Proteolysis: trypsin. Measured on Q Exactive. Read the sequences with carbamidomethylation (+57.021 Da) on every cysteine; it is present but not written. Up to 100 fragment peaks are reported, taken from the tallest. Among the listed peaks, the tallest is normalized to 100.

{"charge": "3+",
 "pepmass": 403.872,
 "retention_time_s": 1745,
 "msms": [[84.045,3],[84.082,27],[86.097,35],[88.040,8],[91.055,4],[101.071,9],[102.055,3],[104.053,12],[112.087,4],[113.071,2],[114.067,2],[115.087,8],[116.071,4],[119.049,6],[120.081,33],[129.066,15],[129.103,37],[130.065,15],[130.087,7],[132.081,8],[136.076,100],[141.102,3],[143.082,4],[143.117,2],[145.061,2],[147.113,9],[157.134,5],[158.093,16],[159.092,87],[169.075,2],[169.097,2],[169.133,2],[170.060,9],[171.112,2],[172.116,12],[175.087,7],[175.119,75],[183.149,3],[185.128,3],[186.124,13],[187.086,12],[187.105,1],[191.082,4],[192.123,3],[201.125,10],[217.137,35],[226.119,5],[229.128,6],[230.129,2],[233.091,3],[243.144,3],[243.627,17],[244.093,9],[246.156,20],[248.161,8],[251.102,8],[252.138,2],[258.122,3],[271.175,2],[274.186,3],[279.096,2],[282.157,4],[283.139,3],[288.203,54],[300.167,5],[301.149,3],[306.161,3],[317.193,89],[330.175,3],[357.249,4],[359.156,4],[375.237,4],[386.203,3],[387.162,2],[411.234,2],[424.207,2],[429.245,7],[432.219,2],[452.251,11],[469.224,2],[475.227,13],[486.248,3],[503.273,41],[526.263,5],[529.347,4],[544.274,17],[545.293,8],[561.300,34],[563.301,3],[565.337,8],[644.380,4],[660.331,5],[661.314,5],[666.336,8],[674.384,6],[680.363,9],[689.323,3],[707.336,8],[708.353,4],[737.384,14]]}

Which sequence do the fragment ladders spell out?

The precursor, m/z 403.872 with charge state 3+, has neutral mass 1208.594 Da.

We read the y series from the C-terminus, starting from water plus a proton (19.018):
y1 175.119: +156.101 = R
y2 246.156: +71.037 = A
y3 317.193: +71.037 = A
y4 503.273: +186.080 = W
y5 666.336: +163.063 = Y
MH+ - last y ion: 543.27 = a gap, not read here

With a proton (1.007) as the starting point, the b ladder from the N-terminus reads:
b2 186.124: +185.117 = a gap that may be G + K (this step gives no order)
b3 243.144: +57.020 = G
b4 330.175: +87.031 = S
b5 429.245: +99.070 = V
b6 544.274: +115.029 = D
b7 707.336: +163.062 = Y

From these steps alone: [gap 185.117]GSVDYWAAR.

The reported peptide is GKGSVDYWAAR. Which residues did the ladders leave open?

185.117 = GK (calculated 185.116)
Peptide mass: 1208.594 Da (calculated).

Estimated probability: 99%
Peak assignments: 175.119 is y1; 246.156 is y2; 317.193 is y3; 503.273 is y4; 252.138 is y4^2; 666.336 is y5; 186.124 is b2; 243.144 is b3; 330.175 is b4; 429.245 is b5; 544.274 is b6; 707.336 is b7; 158.093 is y1-NH3; 229.128 is y2-NH3; 300.167 is y3-NH3; 486.248 is y4-NH3; 243.627 is y4-NH3^2; 475.227 is y8-H2O^2; 169.097 is b2-NH3; 226.119 is b3-NH3; 113.071 is b3-H2O^2; 411.234 is b5-H2O; 526.263 is b6-H2O; 689.323 is b7-H2O; 115.087 is internal-AA-CO; 143.082 is internal-AA; 145.061 is internal-GS; 230.129 is internal-WA-CO; 251.102 is internal-DY-CO; 258.122 is internal-WA; 279.096 is internal-DY; 359.156 is internal-GSVD; 84.082 is K-NH3 immonium; 88.040 is D immonium; 112.087 is R-NH3 immonium; 136.076 is Y immonium; 159.092 is W immonium
Probable co-eluting peptide: AGDLGFTK (2+, m/z 404.71): 129.066 is b2; 147.113 is y1; 244.093 is b3; 248.161 is y2; 452.251 is y4; 565.337 is y5; 680.363 is y6; 737.384 is y7